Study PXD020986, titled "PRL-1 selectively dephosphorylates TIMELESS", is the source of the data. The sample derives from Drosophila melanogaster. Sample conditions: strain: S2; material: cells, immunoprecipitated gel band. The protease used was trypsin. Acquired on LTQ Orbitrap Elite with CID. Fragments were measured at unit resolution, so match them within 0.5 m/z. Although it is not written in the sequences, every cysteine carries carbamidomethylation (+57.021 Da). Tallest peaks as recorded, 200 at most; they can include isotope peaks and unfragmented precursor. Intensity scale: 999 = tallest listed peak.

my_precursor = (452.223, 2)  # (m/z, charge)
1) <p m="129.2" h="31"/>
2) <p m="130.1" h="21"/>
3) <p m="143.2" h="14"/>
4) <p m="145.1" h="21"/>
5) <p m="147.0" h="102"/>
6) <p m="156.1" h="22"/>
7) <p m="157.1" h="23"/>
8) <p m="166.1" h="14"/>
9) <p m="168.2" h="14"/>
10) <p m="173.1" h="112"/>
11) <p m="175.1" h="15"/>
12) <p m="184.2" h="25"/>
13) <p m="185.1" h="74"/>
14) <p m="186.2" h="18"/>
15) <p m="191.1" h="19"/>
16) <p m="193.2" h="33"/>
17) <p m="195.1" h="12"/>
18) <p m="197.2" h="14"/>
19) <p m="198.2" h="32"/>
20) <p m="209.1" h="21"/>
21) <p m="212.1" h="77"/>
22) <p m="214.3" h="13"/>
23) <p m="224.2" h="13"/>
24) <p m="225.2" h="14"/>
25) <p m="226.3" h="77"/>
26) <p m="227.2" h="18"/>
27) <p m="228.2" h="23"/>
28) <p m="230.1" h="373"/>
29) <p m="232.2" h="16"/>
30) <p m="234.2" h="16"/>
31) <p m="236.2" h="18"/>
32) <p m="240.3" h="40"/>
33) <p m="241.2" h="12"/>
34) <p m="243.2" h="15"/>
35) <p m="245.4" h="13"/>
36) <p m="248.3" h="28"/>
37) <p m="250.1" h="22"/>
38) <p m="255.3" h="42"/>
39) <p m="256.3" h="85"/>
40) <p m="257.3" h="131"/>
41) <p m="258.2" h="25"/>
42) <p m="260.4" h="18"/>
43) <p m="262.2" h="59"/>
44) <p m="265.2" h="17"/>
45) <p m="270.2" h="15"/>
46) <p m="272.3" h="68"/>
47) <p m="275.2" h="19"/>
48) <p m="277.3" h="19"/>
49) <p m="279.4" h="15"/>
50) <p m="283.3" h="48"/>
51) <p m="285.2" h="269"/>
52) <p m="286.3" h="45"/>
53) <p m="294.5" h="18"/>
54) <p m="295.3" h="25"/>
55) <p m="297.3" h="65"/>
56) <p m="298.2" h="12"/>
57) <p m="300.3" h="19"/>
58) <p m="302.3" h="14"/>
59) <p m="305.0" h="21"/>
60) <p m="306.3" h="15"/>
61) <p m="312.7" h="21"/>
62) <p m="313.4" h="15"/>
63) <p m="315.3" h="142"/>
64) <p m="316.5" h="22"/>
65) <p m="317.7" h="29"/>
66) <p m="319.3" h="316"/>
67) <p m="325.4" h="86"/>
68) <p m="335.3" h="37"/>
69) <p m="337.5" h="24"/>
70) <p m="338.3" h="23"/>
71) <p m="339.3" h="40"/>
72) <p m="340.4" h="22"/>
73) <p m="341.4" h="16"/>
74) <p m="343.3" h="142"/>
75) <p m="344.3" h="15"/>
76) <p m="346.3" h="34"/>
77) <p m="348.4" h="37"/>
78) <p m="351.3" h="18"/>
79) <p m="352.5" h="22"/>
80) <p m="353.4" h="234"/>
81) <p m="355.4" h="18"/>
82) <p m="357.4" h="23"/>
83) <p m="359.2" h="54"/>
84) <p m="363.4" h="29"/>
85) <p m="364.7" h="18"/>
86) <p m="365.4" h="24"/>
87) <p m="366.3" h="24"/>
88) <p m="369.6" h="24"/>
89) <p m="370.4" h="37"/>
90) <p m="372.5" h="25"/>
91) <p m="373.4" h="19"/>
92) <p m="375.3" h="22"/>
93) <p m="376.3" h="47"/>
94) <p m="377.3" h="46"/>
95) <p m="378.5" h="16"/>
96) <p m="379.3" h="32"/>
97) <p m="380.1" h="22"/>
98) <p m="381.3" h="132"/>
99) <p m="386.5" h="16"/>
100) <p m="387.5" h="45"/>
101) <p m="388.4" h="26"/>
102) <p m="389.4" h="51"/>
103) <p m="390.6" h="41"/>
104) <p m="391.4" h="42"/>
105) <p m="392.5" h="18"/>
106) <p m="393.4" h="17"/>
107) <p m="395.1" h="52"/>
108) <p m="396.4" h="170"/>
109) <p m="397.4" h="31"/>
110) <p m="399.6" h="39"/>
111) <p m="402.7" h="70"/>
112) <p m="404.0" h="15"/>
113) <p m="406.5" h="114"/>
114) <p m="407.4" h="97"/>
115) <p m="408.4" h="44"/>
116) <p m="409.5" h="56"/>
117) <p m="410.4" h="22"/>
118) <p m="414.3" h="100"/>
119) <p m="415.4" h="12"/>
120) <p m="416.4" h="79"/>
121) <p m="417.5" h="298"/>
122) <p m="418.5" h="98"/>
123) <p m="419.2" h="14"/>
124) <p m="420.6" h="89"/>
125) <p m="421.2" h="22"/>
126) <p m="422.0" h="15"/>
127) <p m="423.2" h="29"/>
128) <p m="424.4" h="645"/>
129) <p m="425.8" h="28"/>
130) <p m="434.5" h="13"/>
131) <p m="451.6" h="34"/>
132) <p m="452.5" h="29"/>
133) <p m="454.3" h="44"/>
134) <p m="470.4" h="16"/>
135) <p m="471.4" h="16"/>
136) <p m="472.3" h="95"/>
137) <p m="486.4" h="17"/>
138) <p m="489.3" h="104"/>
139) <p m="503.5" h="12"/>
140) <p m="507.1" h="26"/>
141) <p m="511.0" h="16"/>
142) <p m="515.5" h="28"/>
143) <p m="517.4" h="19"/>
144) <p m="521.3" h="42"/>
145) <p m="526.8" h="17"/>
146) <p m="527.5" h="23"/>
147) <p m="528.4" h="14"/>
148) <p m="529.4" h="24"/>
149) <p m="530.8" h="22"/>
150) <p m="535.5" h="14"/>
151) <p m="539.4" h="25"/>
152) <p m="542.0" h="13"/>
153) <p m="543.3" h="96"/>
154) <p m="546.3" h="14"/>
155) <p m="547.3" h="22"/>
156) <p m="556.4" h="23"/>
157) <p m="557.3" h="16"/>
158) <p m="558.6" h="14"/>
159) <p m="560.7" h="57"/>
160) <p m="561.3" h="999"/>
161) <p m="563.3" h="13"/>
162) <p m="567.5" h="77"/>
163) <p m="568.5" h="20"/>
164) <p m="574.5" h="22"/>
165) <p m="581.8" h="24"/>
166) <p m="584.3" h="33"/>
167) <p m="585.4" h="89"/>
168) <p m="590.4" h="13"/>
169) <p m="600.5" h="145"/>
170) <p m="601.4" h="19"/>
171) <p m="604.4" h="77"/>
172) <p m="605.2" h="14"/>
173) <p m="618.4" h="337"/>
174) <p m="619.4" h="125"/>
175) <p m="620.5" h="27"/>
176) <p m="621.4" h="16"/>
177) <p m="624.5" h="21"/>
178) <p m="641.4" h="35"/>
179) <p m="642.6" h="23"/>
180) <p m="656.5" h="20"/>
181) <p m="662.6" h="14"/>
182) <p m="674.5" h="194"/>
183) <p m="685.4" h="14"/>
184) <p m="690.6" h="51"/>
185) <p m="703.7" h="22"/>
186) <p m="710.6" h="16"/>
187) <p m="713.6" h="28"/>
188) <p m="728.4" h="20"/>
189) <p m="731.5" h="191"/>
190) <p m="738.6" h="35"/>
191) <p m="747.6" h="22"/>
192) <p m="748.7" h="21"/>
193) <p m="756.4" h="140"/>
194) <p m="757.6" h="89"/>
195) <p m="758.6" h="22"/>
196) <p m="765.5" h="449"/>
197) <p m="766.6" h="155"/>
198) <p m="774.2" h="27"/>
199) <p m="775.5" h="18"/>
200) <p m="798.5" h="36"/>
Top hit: DGGLELGDK
Estimated probability: 0.99
Modified residues: none
Chemical formula: C37H62N10O16
Protein: Brahma associated protein 155 kDa (mor, Q9VF03)
Organism: Drosophila melanogaster
Identified fragments: y1 +K = 147.0, y2 +D = 262.2, y3 +G = 319.3, y5 +EL = 561.3, y6 +L = 674.5, y7 +G = 731.5, b2 +DG = 173.1, b3 +G = 230.1, b4 +L = 343.3, b5 +E = 472.3, b6 +L = 585.4, y4-H2O = 414.3, y5-H2O = 543.3, b3-H2O = 212.1, a2 = 145.1, y4-H2O isotope = 415.4